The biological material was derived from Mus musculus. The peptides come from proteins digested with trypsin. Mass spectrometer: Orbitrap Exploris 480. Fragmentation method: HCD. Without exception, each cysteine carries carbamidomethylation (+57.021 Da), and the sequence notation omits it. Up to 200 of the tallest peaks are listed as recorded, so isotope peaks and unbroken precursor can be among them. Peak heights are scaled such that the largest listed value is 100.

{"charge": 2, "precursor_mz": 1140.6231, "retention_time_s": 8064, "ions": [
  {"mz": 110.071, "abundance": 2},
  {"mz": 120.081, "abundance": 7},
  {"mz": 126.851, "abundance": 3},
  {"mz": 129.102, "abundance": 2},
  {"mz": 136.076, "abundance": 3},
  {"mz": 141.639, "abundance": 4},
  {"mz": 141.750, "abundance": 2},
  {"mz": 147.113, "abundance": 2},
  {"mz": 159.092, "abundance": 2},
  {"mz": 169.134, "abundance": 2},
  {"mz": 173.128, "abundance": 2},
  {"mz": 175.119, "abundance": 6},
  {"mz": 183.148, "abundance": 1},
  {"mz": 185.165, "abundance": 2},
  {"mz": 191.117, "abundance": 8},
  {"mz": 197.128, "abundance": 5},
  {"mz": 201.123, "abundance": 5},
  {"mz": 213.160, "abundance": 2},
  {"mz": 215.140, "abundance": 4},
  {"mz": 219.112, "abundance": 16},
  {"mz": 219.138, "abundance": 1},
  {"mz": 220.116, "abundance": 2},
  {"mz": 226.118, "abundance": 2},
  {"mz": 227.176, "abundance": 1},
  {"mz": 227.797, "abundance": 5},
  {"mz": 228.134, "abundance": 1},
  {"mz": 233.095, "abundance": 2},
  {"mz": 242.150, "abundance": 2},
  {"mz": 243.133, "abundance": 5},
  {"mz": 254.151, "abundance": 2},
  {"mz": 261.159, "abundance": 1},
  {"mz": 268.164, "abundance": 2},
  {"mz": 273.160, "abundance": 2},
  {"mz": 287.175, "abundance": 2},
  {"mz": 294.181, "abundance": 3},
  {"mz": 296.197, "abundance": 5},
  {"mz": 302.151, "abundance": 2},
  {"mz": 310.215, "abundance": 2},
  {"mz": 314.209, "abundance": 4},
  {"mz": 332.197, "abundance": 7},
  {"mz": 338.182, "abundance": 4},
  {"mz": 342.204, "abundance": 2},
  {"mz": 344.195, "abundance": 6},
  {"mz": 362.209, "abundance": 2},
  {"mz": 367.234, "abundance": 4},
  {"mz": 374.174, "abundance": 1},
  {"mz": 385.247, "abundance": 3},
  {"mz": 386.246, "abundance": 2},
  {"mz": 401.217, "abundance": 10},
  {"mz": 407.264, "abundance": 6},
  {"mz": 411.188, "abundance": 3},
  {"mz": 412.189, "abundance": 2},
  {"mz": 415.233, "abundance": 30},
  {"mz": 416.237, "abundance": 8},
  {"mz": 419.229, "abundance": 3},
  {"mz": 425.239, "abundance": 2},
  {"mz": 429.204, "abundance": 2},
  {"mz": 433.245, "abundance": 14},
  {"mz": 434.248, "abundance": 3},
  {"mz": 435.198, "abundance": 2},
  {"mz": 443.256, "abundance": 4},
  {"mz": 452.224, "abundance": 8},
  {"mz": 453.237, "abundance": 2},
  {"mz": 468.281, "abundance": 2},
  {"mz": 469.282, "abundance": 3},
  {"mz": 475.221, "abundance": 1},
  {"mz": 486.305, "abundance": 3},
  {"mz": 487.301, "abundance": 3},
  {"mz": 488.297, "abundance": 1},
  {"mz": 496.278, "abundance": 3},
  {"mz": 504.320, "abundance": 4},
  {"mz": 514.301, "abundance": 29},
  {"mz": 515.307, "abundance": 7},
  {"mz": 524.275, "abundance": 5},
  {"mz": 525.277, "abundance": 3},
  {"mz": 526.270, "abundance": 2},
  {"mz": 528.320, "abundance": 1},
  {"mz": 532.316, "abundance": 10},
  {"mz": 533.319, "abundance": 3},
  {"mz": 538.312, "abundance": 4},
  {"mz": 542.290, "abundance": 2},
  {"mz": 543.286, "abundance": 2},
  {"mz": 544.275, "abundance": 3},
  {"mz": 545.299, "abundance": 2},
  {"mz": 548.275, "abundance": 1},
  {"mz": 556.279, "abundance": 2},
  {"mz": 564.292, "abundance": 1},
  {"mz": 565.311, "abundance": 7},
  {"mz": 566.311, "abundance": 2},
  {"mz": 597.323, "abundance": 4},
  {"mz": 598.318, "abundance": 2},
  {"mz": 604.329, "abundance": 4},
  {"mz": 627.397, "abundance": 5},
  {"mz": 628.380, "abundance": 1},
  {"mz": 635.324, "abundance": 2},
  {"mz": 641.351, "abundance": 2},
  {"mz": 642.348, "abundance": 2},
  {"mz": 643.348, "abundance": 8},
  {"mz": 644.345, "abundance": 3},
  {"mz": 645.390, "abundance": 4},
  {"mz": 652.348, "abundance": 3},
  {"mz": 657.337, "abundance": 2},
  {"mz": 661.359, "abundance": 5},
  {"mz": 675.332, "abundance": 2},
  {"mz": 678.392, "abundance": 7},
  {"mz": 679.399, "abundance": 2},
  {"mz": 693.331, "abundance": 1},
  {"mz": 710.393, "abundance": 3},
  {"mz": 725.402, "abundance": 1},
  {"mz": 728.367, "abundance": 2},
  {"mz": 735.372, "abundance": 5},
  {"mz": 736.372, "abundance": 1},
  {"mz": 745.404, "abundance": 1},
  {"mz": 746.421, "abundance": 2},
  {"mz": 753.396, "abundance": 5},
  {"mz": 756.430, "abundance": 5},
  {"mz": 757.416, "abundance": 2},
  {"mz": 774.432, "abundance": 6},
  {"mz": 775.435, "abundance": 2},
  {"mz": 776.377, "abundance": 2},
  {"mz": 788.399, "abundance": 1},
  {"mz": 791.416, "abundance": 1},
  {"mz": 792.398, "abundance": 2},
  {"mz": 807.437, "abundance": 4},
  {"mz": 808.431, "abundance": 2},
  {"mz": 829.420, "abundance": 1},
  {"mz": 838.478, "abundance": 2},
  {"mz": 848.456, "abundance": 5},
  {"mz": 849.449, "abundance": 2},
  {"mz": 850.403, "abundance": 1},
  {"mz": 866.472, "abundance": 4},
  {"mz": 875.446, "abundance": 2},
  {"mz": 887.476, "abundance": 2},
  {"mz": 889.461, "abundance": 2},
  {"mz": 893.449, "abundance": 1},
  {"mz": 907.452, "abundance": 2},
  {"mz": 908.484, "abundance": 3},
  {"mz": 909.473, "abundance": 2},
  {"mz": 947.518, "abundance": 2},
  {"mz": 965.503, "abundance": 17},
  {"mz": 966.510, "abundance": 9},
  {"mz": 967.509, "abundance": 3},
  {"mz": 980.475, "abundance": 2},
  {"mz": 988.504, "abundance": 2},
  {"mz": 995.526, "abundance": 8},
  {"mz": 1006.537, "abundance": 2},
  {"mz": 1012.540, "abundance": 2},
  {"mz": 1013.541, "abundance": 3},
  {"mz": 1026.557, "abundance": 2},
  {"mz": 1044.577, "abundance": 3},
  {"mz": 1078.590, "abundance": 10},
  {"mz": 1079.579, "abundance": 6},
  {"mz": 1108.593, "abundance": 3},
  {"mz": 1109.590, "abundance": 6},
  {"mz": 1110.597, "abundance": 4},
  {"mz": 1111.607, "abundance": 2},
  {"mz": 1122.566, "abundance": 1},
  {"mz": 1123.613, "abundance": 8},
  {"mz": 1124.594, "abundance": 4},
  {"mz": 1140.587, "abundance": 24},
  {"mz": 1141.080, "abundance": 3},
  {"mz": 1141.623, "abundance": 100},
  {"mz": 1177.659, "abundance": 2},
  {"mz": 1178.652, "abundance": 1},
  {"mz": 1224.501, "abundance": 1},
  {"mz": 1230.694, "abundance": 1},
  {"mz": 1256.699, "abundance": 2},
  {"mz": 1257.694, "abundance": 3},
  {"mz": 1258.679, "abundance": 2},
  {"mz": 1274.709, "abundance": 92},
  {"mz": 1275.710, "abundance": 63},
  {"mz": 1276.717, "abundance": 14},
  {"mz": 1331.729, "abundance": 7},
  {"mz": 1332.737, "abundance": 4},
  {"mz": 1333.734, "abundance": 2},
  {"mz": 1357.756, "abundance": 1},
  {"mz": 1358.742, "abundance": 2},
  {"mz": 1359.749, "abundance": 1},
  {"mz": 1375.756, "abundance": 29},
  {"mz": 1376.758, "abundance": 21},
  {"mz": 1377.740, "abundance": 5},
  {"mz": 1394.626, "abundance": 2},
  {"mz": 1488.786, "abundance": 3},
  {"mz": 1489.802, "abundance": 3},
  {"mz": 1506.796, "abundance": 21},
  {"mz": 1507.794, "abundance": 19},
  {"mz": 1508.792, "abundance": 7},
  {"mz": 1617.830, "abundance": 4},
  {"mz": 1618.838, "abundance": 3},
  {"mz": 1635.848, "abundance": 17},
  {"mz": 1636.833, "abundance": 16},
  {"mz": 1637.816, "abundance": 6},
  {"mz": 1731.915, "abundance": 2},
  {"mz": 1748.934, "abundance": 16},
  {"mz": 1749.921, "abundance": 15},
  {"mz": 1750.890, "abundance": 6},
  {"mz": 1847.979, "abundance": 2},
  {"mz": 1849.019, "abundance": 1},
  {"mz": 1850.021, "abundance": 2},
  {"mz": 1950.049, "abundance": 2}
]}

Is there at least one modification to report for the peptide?
Nope.

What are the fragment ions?
175.119 (y1) | 338.182 (y2) | 452.224 (y3) | 565.311 (y4) | 678.392 (y5) | 807.437 (y6) | 908.484 (y7) | 965.503 (y8) | 1078.590 (y9) | 1177.659 (y10) | 1274.709 (y11) | 1375.756 (y12) | 1506.796 (y13) | 1635.848 (y14) | 1748.934 (y15) | 1847.979 (y16) | 219.112 (b2) | 332.197 (b3) | 433.245 (b4) | 532.316 (b5) | 645.390 (b6) | 774.432 (b7) | 1006.537 (b9) | 435.198 (y3-NH3) | 548.275 (y4-NH3) | 661.359 (y5-NH3) | 1256.699 (y11-H2O) | 1257.694 (y11-NH3) | 1357.756 (y12-H2O) | 1358.742 (y12-NH3) | 1488.786 (y13-H2O) | 1617.830 (y14-H2O) | 1731.915 (y15-NH3) | 415.233 (b4-H2O) | 514.301 (b5-H2O) | 756.430 (b7-H2O) | 887.476 (b8-H2O) | 988.504 (b9-H2O) | 191.117 (a2) | 504.320 (a5) | 169.134 (int PV-CO) | 173.128 (int TV-CO) | 185.165 (int VL-CO) | 197.128 (int PV) | 201.123 (int TV) | 213.160 (int VL) | 215.140 (int IT) | 227.176 (int II) | 228.134 (int IN) | 233.095 (int MT) | 243.133 (int LE) | 261.159 (int FI) | 296.197 (int ITV-H2O) | 310.215 (int PVL) | 314.209 (int ITV) | 342.204 (int VLE) | 344.195 (int FIT-H2O) | 362.209 (int FIT) | 367.234 (int PVLG) | 374.174 (int LEM) | 468.281 (int PVLGT) | 475.221 (int LEMT) | 597.323 (int PVLGTE) | 120.081 (immonium F) | 136.076 (immonium Y) | 220.116 (b2 iso1) | 416.237 (b4-H2O iso1) | 434.248 (b4 iso1) | 515.307 (b5-H2O iso1) | 533.319 (b5 iso1) | 566.311 (y4 iso1) | 679.399 (y5 iso1) | 775.435 (b7 iso1) | 966.510 (y8 iso1) | 967.509 (y8 iso2) | 1178.652 (y10 iso1) | 1275.710 (y11 iso1) | 1276.717 (y11 iso2) | 1359.749 (y12-NH3 iso1) | 1376.758 (y12 iso1) | 1489.802 (y13-H2O iso1) | 1507.794 (y13 iso1) | 1508.792 (y13 iso2) | 1618.838 (y14-H2O iso1)

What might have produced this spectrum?
AFITVLEMTPVLGTEIINYR (high)

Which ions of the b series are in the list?
b2, b3, b4, b5, b6, b7 and b9.

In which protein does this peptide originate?
Gephyrin (Gphn, Q8BUV3), residues 362 to 381.

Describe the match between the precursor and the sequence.
Theoretical m/z 1140.6190; mass error +3.6 ppm.

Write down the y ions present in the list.
y1, y2, y3, y4, y5, y6, y7, y8, y9, y10, y11, y12, y13, y14, y15 and y16.